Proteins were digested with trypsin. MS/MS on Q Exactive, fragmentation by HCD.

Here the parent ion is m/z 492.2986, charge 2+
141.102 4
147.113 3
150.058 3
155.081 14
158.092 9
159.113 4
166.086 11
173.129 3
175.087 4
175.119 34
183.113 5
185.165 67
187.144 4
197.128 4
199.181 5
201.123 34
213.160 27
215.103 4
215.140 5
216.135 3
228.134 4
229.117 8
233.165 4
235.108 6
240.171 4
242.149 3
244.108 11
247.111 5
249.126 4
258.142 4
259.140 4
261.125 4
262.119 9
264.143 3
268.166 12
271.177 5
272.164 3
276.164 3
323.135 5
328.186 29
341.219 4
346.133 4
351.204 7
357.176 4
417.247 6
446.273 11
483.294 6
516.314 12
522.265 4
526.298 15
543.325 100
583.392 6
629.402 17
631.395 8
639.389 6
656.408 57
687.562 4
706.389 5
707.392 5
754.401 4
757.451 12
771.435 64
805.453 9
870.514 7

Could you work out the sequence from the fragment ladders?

Precursor m/z 492.2986, charge 2+, neutral mass 982.583 Da.

y ladder (C-terminus first), start = water + proton (19.018):
y1 175.119: +156.101 = R
y2 276.164: +101.045 = T
y4 446.273: +170.109 = possibly A + V, or G + L/I
y5 543.325: +97.052 = P
y6 656.408: +113.083 = L/I
y7 771.435: +115.027 = D
y8 870.514: +99.079 = V
From the last y ion to the intact peptide (MH+): 113.08 = L/I

The b ions, taken from the N-terminus, build up from a proton (1.007):
b2 213.160: +212.153 = possibly L/I + V
b3 328.186: +115.026 = D

These singly charged ions give only part of the sequence: LVDLP[gap 170.109]TR. I and L are not distinguished.

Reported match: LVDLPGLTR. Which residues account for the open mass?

170.109 = GL (calculated 170.106)
The whole peptide comes to 982.581 Da, against 982.583 measured.

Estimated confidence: secure
Ions assigned: 543.33: y5 | 185.17: a2 | 771.44: y7 | 656.41: y6 | 175.12: y1 | 201.12: DL-CO internal | 328.19: b3 | 213.16: b2 | 526.30: y5-NH3 | 155.08: PG internal | 268.17: LPG internal | 446.27: y4 | 158.09: y1-NH3 | 229.12: DL internal | 870.51: y8 | 483.29: precursor-H2O(2+) | 639.39: y6-NH3 | 215.14: LT internal | 754.40: y7-NH3 | 197.13: LT-H2O internal | 259.14: y2-NH3 | 187.14: LT-CO internal | 215.10: VD internal | 272.16: y5(2+) | 276.16: y2